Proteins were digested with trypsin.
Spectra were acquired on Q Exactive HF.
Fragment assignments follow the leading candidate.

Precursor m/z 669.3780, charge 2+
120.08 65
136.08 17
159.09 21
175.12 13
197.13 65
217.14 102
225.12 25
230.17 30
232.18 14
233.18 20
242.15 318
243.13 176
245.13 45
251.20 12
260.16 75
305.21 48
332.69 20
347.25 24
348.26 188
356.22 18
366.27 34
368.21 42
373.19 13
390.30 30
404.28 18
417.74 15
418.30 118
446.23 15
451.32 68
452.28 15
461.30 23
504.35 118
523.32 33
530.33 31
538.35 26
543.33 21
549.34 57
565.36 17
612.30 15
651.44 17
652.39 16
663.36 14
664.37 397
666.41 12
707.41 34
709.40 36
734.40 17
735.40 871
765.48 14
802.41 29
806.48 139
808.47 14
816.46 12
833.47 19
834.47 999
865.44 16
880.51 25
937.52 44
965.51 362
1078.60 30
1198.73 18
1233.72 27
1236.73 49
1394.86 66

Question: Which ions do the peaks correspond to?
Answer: 217.14: int(ML-CO), 242.15: y2-H2O, 243.13: y2-NH3, 245.13: int(ML), 260.16: y2, 305.21: tag ion, 356.22: y3-NH3, 373.19: int(MLQ), 390.30: a1, 418.30: b1, 549.34: b2, 664.37: b3, 707.41: a4, 735.40: b4, 806.48: a5, 816.46: b5-H2O, 834.47: b5, 937.52: a6, 965.51: b6, 1078.60: b7

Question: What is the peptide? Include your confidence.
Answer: (tmtpro)-LMDAVMLQL
Reliability: firm

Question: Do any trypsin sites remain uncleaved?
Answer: Zero.

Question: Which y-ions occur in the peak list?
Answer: y2.

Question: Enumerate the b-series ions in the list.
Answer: b1, b2, b3, b4, b5, b6 and b7.